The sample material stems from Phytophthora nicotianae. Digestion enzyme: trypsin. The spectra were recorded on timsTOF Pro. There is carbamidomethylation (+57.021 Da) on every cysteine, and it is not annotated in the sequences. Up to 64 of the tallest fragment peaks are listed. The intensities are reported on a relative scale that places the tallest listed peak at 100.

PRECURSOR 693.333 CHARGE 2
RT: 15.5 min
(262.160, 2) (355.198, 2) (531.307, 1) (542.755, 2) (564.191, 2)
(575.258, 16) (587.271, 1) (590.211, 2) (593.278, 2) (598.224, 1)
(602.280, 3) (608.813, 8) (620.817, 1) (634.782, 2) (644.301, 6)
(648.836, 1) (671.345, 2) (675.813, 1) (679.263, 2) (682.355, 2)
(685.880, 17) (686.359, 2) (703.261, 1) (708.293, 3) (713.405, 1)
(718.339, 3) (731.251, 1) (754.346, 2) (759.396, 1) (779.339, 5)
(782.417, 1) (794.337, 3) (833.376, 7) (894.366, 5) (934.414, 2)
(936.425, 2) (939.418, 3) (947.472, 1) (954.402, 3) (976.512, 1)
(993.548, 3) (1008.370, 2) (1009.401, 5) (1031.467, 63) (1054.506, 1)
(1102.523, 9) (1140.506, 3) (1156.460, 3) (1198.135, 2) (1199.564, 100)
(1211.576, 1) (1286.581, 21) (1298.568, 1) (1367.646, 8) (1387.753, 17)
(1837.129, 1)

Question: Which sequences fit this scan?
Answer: VSPAPTDDELDAR (high)

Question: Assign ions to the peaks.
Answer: b4 (355.198), y10-H2O++ (542.755), y12-H2O++ (634.782), y6 (718.339), y7 (833.376), y8 (934.414), y9 (1031.467), b11 (1140.506), y11 (1199.564), y12 (1286.581)

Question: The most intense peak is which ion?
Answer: The peak at m/z 1199.564 is y11: the last 11 residues (PAPTDDELDAR), charge 1+.

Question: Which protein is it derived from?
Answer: Uncharacterized protein (L914_15921, W2MME6), residues 119 to 131 (shared; other genes: 2).

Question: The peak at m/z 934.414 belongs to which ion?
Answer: The peak at m/z 934.414 is assigned to y8, which represents the last 8 residues (TDDELDAR), charge 1+.

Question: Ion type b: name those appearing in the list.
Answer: b4 and b11.